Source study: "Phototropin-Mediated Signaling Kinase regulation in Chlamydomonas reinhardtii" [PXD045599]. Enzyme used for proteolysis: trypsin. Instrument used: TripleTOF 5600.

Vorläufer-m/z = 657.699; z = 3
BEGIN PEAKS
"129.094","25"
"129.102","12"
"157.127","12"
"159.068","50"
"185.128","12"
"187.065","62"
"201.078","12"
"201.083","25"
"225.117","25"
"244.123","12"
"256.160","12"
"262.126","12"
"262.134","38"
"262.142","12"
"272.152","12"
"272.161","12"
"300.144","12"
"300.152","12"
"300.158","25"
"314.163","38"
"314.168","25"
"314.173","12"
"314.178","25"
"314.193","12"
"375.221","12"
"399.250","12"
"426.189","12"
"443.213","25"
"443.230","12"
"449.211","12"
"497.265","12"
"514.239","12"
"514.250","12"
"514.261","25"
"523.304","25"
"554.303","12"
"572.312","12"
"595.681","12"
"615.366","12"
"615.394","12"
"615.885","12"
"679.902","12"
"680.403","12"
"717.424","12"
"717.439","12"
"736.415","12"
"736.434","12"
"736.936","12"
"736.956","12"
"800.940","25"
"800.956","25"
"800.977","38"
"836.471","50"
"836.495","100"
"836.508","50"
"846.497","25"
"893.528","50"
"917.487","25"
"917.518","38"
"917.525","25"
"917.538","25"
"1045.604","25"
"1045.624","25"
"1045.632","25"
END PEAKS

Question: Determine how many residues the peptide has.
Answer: Peptide length = 19 residues.

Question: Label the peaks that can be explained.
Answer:
129.102,y1-H2O
262.142,y2
272.161,a3
300.158,b3
375.221,y3
523.304,y10++
554.303,b11-H2O++
615.366,y12++
717.424,y7
736.415,y14++
800.940,y15++
836.471,y16++
917.487,y9
1045.604,y10

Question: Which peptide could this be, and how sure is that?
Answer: DAIAELEALKAEATAVLDK, probability 0.99

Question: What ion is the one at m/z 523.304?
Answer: For m/z 523.304, the assignment is y10++: the last 10 residues (KAEATAVLDK), charge 2+.

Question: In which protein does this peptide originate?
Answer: Uncharacterized protein (CHLRE_13g581600v5, A8HTX7), residues 245 to 263.

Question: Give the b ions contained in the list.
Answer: b3.